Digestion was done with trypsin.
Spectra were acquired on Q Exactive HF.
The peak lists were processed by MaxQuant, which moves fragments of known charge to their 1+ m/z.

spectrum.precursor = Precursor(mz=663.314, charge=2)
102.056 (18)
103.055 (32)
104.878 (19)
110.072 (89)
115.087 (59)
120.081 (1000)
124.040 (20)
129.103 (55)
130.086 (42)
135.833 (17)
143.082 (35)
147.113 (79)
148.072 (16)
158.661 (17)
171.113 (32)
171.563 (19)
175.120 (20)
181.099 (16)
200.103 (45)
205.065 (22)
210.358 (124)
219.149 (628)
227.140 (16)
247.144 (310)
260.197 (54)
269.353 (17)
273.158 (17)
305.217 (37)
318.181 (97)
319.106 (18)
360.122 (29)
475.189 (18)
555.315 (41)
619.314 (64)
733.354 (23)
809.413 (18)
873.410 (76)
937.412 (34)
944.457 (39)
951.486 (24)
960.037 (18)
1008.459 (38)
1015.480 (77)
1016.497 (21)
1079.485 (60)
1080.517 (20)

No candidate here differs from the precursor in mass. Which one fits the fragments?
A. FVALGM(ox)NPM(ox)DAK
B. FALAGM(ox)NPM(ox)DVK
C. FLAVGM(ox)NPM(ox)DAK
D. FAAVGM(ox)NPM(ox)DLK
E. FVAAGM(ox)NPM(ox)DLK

Option E. Matching b and y ions: 5 for A, 1 for B, 1 for C, 5 for D and 9 for E.

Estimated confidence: high, 99%
Ions assigned: {"147.113": "y1 +K", "260.197": "y2 +L", "619.314": "y5 +PM(ox)D", "733.354": "y6 +N", "937.412": "y8 +GM(ox)", "1008.459": "y9 +A", "1079.485": "y10 +A", "247.144": "b2 +FV", "318.181": "b3 +A", "129.103": "y1-H2O", "130.086": "y1-NH3", "555.315": "y5-CH4SO", "873.410": "y8-CH4SO", "944.457": "y9-CH4SO", "219.149": "a2", "115.087": "internal AA-CO", "143.082": "internal AA", "171.113": "internal VA", "200.103": "internal AAG", "205.065": "internal GM(ox)", "319.106": "internal GM(ox)N", "360.122": "internal PM(ox)D", "120.081": "imm(F)"}